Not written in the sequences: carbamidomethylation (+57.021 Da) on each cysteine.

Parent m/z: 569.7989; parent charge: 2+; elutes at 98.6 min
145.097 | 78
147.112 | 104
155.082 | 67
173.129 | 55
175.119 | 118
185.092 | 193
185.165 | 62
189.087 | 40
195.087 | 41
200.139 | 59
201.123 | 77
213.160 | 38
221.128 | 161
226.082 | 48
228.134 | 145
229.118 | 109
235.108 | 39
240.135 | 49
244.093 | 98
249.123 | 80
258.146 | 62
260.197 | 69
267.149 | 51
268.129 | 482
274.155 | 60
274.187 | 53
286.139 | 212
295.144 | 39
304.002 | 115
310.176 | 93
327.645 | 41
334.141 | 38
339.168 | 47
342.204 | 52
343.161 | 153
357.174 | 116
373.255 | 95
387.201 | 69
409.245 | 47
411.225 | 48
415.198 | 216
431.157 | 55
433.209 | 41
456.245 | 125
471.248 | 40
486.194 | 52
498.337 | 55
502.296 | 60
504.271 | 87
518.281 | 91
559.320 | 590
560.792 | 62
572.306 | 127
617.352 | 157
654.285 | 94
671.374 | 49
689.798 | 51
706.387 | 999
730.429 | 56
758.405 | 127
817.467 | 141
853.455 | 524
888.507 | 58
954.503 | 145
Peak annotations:
175.119: y(1)
185.092: b(2)
201.123: internal-EV-28
221.128: internal-TF-28
229.118: internal-EV
249.123: internal-TF
258.146: a(3)
267.149: internal-FF-28
268.129: b(3)-18
274.187: y(2)
286.139: b(3)
295.144: internal-FF
334.141: internal-FGE
373.255: y(3)
415.198: b(4)-18
433.209: b(4)
502.296: y(4)
504.271: y(9)-18^2
559.320: y(5)
560.792: precursor-18^2
706.387: y(6)
853.455: y(7)
954.503: y(8)
First choice: [+42.0106]-AATFFGEVVR (99%)
Modified residues: acetylation on the N-terminus
Calculated mass: 1137.5819 Da
Intensity explained: 59%
Bond coverage: 8 of 9
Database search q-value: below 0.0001
Taxon: Bos taurus
Precursor neutral mass: 1137.583 Da
Order taken from the database: A1-A2

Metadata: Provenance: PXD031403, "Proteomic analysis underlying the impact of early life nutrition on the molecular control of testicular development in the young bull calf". The sample comes from Bos taurus. Experimental condition: material: testes parenchyma. The proteins had been digested by trypsin. Instrument and fragmentation method: Q Exactive, HCD.